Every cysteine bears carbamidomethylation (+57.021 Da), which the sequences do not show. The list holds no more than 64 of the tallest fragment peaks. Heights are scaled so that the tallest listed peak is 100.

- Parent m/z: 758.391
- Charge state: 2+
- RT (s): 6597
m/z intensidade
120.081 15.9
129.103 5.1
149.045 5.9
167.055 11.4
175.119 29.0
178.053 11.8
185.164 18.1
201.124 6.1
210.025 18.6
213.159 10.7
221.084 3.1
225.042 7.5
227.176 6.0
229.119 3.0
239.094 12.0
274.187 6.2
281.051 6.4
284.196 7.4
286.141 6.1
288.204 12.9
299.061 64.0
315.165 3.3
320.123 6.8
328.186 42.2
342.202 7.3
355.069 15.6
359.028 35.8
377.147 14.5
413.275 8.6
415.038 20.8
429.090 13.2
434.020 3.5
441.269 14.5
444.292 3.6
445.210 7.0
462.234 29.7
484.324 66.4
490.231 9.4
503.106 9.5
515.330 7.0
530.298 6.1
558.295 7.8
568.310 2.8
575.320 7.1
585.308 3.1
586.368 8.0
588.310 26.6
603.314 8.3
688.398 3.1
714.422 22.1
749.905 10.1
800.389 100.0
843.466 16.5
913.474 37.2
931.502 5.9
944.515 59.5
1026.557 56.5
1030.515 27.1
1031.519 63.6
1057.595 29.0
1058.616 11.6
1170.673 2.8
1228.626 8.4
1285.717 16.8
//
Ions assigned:
  175.119 y1 +R
  588.310 y5
  800.389 y7 +PD
  913.474 y8 +L
  1026.557 y9 +L
  320.123 b3 +FGD
  377.147 b4 +G
  490.231 b5 +I
  603.314 b6 +L
  585.308 b6-H2O
  462.234 a5
  575.320 a6
  284.196 internal GIL
  286.141 internal DGI
  120.081 immonium F
Ranking:
- FGDGILLPDGQLDR (confidence 98%)
Monoisotopic mass: 1514.7729 Da
Matched intensity: 32%
Cleavages seen: 7 of 13
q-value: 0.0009
Source protein: Dephospho-CoA kinase (coaE, Q9HVP8)
Species: Pseudomonas aeruginosa
Order not fixed by the main ion series: F1-D3, P8-D9, G10-D13

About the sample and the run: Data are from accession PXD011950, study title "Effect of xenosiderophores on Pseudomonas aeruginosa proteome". Organism: Pseudomonas aeruginosa PAO1. Recorded for this sample: strain: PAO1; material: cell lysate; medium: iron-starvation medium. Protease used: trypsin. Mass spectrometer: Q Exactive.